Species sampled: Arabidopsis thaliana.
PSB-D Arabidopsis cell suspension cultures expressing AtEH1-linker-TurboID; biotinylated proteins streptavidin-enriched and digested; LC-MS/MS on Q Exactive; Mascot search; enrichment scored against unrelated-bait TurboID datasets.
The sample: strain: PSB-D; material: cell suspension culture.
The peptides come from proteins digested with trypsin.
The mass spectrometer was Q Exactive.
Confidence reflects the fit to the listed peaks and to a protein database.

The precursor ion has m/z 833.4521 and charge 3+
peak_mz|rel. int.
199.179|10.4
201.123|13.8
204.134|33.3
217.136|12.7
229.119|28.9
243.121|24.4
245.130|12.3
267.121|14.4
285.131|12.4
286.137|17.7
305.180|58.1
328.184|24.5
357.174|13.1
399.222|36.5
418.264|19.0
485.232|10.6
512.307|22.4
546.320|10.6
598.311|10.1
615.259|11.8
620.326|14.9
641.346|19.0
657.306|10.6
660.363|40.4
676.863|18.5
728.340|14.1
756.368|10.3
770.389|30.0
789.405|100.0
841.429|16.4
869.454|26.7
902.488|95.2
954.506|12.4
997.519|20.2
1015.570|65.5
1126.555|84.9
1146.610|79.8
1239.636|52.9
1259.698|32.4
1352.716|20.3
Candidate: IDVAIEEVQELIMLLENQITGK (99%)
Modifications: none
Molecular formula: C110H188N26O37S
Calculated monoisotopic mass: 2497.3349 Da
Precursor error: -0.2 ppm
Explained intensity: 84%
Bonds covered: 19 of 21
Neutral mass: 2497.334 Da
Residues the ladder does not order: I1-D2, G21-K22
Peaks accounted for: a2 = 201.123, y2 = 204.134, internal IM-CO = 217.136, b2 = 229.119, internal IM = 245.130, internal DVA = 286.137, y3 = 305.180, b3 = 328.184, internal EVQ = 357.174, b4 = 399.222, y4 = 418.264, internal LENQ = 485.232, b5 = 512.307, y5 = 546.320, b6 = 641.346, y6 = 660.363, b7 = 770.389, y7 = 789.405, b8 = 869.454, y8 = 902.488, b9 = 997.519, y9 = 1015.570, b10 = 1126.555, y10 = 1146.610, b11 = 1239.636, y11 = 1259.698, b12 = 1352.716